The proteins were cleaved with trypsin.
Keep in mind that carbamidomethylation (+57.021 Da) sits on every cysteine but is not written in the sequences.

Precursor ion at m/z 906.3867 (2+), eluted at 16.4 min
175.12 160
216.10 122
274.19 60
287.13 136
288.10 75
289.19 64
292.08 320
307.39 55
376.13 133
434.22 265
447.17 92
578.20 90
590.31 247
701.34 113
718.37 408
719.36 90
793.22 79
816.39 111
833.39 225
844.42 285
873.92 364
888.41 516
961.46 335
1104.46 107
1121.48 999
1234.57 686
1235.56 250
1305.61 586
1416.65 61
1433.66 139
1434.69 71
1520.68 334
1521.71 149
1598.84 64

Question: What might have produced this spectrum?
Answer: MCSQALCQDQGVCVR
Chance of being right: 0.99
Other candidates: none found

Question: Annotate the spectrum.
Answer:
mz,ion
1121.48,y9
1234.57,y10
1305.61,y11
718.37,y6
961.46,y8
1520.68,y13
292.08,b2
434.22,y3
590.31,y5
833.39,y7
175.12,y1
1433.66,y12
287.13,int SQA
376.13,int CSQ
216.10,int SQ
701.34,y6-17
1104.46,y9-17
447.17,int CSQA
578.20,b5
1416.65,y12-17
274.19,y2